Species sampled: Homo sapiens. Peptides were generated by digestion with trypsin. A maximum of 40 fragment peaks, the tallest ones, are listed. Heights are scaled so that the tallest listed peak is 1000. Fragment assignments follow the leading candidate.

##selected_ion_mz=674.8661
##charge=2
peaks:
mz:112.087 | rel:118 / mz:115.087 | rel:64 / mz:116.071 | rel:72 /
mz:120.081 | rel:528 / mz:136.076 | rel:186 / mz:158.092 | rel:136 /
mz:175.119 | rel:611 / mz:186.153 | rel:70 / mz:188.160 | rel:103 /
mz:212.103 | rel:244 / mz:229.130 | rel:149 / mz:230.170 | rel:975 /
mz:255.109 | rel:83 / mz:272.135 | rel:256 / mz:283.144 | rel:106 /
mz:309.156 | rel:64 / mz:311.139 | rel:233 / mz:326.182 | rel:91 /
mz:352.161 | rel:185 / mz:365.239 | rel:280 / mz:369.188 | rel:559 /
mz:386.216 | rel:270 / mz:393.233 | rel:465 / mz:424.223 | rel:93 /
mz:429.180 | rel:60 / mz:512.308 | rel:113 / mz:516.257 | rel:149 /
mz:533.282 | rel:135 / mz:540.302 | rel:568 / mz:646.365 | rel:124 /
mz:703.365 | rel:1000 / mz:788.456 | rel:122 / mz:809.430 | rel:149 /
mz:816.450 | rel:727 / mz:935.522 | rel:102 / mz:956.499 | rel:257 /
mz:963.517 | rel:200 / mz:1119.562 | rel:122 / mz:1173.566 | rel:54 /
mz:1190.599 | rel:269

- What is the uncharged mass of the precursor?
  1347.718 Da [(m/z − 1.00728) × 2].

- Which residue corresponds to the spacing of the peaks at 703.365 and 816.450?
  The separation is 113.085, consistent with leucine or isoleucine (L/I) at residue mass 113.084.

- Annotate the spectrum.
  175.119 (y1) | 386.216 (y3) | 533.282 (y4) | 646.365 (y5) | 809.430 (y6) | 956.499 (y7) | 393.233 (b1) | 540.302 (b2) | 703.365 (b3) | 816.450 (b4) | 963.517 (b5) | 158.092 (y1-NH3) | 272.135 (y2-NH3) | 369.188 (y3-NH3) | 516.257 (y4-NH3) | 365.239 (a1) | 512.308 (a2) | 788.456 (a4) | 935.522 (a5) | 212.103 (int. PN) | 283.144 (int. FY-CO) | 311.139 (int. FY) | 424.223 (int. FYL) | 112.087 (imm. R-NH3) | 120.081 (imm. F) | 136.076 (imm. Y) | 230.170 (tag ion)

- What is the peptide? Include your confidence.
  [+229.1629]-YFYLFPNR
Conf.: almost certain, 99%
Lower-ranked matches: -

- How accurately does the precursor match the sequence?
  Error in ppm: -0.1 (calculated m/z 674.8662).